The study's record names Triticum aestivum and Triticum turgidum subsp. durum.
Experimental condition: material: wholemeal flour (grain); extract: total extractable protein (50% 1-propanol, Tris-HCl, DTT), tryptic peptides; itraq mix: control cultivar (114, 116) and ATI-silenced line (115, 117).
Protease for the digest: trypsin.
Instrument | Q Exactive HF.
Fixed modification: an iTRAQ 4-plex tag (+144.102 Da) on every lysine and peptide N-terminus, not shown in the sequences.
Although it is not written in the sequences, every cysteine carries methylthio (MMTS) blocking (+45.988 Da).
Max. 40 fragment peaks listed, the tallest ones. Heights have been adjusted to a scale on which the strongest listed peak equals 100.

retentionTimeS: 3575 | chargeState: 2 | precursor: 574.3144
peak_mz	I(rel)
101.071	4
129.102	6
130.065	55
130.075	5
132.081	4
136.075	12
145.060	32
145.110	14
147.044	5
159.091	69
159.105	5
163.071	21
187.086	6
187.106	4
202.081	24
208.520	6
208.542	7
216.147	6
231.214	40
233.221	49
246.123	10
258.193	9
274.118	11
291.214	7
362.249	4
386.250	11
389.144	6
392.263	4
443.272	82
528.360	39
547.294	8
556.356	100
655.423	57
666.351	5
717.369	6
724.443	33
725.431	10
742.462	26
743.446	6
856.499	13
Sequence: LQGIVSWGSG
Confidence: firm
Next best: -
Mods: only the fixed ones
Monoisotopic mass: 1146.6155 Da
Precursor mass error: -1.1 ppm
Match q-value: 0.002
Organism: Bos taurus
Peak labels: 163.071 -> y2; 258.193 -> b1; 386.250 -> b2; 443.272 -> b3; 556.356 -> b4; 655.423 -> b5; 742.462 -> b6; 145.060 -> y2-H2O; 202.081 -> y3-H2O; 724.443 -> b6-H2O; 725.431 -> b6-NH3; 528.360 -> a4; 187.106 -> int. VS; 246.123 -> int. SW-CO; 274.118 -> int. SW; 101.071 -> imm(Q); 159.091 -> imm(W); 145.110 -> intact tag